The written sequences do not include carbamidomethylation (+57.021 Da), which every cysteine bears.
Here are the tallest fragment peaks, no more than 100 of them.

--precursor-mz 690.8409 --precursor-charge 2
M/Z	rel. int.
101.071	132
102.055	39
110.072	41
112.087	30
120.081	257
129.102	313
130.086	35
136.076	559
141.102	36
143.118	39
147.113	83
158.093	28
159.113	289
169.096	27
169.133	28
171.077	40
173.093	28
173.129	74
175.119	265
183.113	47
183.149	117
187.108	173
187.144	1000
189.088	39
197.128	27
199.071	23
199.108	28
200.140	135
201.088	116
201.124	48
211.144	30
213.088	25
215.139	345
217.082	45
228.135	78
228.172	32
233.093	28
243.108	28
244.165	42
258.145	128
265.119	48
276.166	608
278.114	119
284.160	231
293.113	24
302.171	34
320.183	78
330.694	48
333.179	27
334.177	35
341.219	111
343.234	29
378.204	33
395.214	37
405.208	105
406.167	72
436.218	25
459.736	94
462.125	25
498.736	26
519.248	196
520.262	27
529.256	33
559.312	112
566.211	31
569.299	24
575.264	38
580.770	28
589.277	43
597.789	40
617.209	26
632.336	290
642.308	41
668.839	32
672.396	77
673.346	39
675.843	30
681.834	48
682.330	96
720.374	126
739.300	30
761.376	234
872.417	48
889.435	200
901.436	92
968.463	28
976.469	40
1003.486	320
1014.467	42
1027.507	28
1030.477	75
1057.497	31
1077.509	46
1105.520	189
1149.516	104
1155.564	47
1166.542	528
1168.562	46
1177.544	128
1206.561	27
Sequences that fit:
- TIYNQELNETR (0.99)
Mods: none
Molecular formula: C58H93N17O22
Calculated monoisotopic mass: 1379.6681 Da
Species: Homo sapiens
Neutral mass: 1379.667 Da
What each peak is: 101.071 = immonium Q | 102.055 = immonium E | 112.087 = immonium R-NH3 | 136.076 = immonium Y | 158.093 = y1-NH3 | 175.119 = y1 | 187.144 = a2 | 197.128 = b2-H2O | 200.140 = LN-CO internal | 215.139 = b2 | 228.135 = LN internal | 243.108 = NQ internal | 276.166 = y2 | 278.114 = YN internal | 378.204 = b3 | 405.208 = y3 | 436.218 = y7-H2O(2+) | 519.248 = y4 | 575.264 = y9-NH3(2+) | 632.336 = y5 | 681.834 = parent-H2O(2+) | 682.330 = parent-NH3(2+) | 761.376 = y6 | 872.417 = y7-NH3 | 889.435 = y7 | 976.469 = b8 | 1003.486 = y8 | 1105.520 = b9 | 1149.516 = y9-NH3 | 1166.542 = y9 | 1206.561 = b10

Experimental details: The origin of the sample is Homo sapiens. The sample: method: Q Exactive, LC-MS/MS. Fragmented using HCD.